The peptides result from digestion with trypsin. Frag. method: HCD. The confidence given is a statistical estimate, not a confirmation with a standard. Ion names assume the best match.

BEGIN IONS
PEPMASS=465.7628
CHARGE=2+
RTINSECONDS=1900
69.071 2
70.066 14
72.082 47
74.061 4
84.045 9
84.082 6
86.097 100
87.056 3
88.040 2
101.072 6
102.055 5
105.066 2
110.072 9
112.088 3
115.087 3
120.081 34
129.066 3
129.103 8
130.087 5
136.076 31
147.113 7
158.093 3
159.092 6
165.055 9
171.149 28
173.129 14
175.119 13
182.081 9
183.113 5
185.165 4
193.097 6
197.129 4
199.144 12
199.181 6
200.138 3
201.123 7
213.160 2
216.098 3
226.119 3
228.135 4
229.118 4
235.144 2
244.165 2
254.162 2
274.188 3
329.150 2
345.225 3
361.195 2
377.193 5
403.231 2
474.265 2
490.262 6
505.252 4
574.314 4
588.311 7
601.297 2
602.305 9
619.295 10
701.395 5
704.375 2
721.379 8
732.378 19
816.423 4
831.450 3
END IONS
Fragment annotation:
72.082,immonium V
86.097,immonium L/I
87.056,immonium N
112.088,immonium R-NH3
158.093,y1-NH3+
159.092,immonium W
171.149,a2+
175.119,y1+
185.165,internal VL-CO
199.144,b2+
200.138,internal LN-CO
213.160,internal VL
228.135,internal LN
361.195,y2+
505.252,y4+
619.295,y5+
732.378,y6+
831.450,y7+
Likeliest peptide: VVLNGSWR
ID confidence: 99%
Modifications: none | Chemical formula: C42H67N13O11 | Bonds covered: 6 of 7 | Residues the ladder does not order: G5-S6